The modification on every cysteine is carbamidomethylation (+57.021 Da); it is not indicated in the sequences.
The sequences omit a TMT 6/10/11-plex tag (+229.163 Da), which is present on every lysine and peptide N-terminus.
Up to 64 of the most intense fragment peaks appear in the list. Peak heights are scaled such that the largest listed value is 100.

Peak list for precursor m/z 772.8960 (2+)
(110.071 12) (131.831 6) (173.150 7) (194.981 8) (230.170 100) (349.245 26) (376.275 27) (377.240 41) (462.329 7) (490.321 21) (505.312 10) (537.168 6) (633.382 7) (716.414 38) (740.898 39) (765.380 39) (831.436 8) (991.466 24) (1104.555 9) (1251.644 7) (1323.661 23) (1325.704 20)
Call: FLCDM(+15.99)QEK - firm, 99%
Calculated monoisotopic mass: 1543.7780 Da; Share of listed intensity explained: 82%; Bond coverage: 6 of 7; Protein's organism: Homo sapiens; Cleavage: one end was not made by the enzyme
Peak assignments:
(110.071 12) [?] (131.831 6) [?] (173.150 7) [?] (194.981 8) [?] (230.170 100) [intact tag] (349.245 26) [a1] (376.275 27) [y1] (377.240 41) [b1] (462.329 7) [a2] (490.321 21) [b2] (505.312 10) [y2] (537.168 6) [?] (633.382 7) [y3] (716.414 38) [y4-CH4SO] (740.898 39) [precursor-CH4SO^2] (765.380 39) [b4] (831.436 8) [y5-CH4SO] (991.466 24) [y6-CH4SO] (1104.555 9) [y7-CH4SO] (1251.644 7) [?] (1323.661 23) [?] (1325.704 20) [?]

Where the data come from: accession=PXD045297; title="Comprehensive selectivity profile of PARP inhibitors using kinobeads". The sample analysed here came from Homo sapiens. Kinobeads competition pull-down with PARP inhibitors (olaparib, talazoparib, niraparib) in a lysate mix of human cell lines and placenta, in a 9-point dose-response with TMT quantification. The aim is to find kinase off-targets of each inhibitor. Digestion of the proteins employed trypsin.